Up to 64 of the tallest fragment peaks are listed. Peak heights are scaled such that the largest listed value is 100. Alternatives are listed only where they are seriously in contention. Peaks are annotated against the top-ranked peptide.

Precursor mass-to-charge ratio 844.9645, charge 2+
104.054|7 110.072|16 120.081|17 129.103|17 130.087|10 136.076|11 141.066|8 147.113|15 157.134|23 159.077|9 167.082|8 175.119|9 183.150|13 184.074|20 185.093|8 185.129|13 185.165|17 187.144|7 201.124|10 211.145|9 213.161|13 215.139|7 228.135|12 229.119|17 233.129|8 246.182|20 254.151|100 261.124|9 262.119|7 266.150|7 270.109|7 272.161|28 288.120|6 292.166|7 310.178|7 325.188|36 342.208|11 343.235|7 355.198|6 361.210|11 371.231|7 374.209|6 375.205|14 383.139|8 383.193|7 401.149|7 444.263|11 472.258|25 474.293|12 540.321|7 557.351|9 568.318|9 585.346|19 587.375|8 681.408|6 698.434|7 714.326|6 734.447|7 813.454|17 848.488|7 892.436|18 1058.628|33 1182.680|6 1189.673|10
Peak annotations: 147.113 [y1]; 246.182 [y2]; 361.210 [y3]; 474.293 [y4]; 587.375 [y5]; 734.447 [y6]; 848.488 [y7]; 1058.628 [y9]; 1189.673 [y10]; 159.077 [b2]; 272.161 [b3]; 371.231 [b4]; 129.103 [y1-H2O]; 130.087 [y1-NH3]; 141.066 [b2-H2O]; 254.151 [b3-H2O]; 343.235 [a4]; 325.188 [internal PLN]; 375.205 [internal LNF]; 472.258 [internal PLNF]; 104.054 [immonium M]; 120.081 [immonium F]
Call: GTLVEMPLNFLIDVK [99%]
PTMs: none
Molecular formula: C78H129N17O22S
Calculated mass: 1687.9219 Da
Precursor mass error: -4.4 ppm
Explained intensity: 49%
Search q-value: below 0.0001
Protein match: Phospholipase (NCU06342, Q7S9W4)
Precursor neutral mass: 1687.914 Da
Order not fixed by the main ion series: G1-T2, P7-L8

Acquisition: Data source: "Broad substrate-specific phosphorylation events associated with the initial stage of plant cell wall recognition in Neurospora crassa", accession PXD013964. Sampled organism(s): Neurospora crassa. Sample conditions: strain: FGSC 2489; genotype: wild type; medium: Vogel's salts, pre-grown on 2% sucrose; treatment: D-xylose; dose: 2 mM; time: 2 minute. Protein digestion was performed with trypsin. Instrument for these spectra: Q Exactive.